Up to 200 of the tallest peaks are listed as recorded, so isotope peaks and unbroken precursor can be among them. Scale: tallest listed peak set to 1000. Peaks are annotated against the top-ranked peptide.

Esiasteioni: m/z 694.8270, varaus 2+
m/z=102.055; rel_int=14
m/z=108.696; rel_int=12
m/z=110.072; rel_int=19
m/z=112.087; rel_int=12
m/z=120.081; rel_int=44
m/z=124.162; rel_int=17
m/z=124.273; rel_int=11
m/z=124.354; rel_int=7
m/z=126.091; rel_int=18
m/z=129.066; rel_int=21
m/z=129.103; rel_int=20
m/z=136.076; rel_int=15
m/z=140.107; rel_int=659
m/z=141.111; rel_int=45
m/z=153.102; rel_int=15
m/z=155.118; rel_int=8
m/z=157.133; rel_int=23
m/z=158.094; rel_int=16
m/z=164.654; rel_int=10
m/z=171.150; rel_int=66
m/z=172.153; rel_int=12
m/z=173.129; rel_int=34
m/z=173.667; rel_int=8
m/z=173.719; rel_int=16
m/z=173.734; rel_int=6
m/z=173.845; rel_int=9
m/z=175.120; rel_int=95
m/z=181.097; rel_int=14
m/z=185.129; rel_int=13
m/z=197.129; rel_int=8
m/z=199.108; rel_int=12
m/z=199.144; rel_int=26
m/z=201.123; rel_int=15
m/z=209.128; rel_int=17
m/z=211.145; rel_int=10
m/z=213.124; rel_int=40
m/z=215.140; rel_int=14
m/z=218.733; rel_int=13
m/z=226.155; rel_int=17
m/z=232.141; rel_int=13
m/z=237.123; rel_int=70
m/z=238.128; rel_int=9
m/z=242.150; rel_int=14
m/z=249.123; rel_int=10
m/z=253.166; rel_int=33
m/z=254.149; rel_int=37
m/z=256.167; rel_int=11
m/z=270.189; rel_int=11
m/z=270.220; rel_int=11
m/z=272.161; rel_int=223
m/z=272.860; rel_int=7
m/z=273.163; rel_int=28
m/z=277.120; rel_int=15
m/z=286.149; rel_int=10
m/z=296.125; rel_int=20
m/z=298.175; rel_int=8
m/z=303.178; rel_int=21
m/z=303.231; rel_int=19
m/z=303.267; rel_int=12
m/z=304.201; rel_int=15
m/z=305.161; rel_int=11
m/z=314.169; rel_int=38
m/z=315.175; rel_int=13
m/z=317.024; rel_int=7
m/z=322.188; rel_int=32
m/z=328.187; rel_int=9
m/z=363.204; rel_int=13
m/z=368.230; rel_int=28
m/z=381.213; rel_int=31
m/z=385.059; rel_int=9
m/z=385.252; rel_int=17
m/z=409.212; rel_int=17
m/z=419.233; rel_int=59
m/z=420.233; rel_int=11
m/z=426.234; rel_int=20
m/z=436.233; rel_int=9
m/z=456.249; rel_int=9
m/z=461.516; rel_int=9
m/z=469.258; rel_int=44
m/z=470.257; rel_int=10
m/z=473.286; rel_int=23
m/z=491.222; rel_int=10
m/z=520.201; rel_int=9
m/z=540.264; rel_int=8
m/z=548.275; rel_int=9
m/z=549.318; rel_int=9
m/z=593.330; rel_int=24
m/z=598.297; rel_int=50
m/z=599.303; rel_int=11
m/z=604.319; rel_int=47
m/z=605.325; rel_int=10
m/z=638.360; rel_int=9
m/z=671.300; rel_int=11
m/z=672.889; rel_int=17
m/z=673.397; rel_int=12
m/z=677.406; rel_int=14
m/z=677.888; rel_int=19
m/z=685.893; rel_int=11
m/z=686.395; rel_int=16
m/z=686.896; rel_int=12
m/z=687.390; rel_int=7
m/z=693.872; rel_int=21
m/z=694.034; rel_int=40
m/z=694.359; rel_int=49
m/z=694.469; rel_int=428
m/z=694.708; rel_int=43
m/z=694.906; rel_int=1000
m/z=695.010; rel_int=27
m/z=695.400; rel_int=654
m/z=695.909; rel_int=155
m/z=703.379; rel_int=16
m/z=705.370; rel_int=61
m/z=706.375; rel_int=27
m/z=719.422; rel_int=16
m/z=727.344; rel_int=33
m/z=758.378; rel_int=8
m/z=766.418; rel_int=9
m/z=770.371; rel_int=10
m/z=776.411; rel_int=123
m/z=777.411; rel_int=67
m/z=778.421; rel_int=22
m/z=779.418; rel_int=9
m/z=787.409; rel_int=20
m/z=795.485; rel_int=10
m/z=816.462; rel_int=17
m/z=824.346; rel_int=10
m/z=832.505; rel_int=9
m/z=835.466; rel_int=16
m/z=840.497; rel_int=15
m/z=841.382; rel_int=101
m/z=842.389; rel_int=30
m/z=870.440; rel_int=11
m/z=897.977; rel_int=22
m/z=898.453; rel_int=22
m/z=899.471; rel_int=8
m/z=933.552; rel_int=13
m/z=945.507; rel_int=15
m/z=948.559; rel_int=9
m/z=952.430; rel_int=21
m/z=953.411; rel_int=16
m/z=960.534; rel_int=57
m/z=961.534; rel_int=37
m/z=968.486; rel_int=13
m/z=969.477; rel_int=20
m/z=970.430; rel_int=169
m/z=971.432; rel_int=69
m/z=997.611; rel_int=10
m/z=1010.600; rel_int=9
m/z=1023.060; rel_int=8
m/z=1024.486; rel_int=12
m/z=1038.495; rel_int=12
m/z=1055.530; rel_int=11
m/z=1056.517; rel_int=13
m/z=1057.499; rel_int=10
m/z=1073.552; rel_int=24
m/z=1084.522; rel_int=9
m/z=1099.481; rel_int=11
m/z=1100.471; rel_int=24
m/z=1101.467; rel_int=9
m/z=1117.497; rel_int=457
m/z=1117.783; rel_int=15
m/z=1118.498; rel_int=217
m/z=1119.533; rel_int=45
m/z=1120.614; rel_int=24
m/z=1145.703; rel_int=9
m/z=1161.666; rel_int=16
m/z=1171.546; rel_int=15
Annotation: 1117.50 [y8], 272.16 [b2], 1118.50 [y8 isotope], 970.43 [y7], 841.38 [y6], 175.12 [y1], 971.43 [y7 isotope], 419.23 [b3], 598.30 [y4], 120.08 [imm(F)], 469.26 [y3], 254.15 [b2-H2O], 727.34 [y5], 322.19 [y2], 842.39 [y6 isotope], 273.16 [b2 isotope], 1100.47 [y8-NH3], 953.41 [y7-NH3], 158.09 [y1-NH3], 102.06 [imm(E)], 112.09 [imm(R-NH3)], 1099.48 [y8-H2O], 305.16 [y2-NH3], 599.30 [y4 isotope], 420.23 [b3 isotope], 470.26 [y3 isotope], 1101.47 [y8-NH3 isotope], 520.20 [int. FENE], 548.28 [b4]
Ranking:
1. SK[+56.0262]FENEEFFR (confidence 90%)
Modified residues: propionylation on K2
Formula: C64H89N15O20
Theoretical neutral mass: 1387.6408 Da
Error: -1.0 ppm
Backbone bonds with an ion: 8 of 9
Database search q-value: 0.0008
Taxon: Homo sapiens
Order not shown by the fragments: S1-K2

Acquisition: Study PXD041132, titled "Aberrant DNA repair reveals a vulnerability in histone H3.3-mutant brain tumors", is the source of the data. Material from Homo sapiens was analysed. Sample details: strain: U2OS; material: cells (histone gel bands from total extract). Digestion enzyme: trypsin. Data were collected with HCD fragmentation on Q Exactive HF.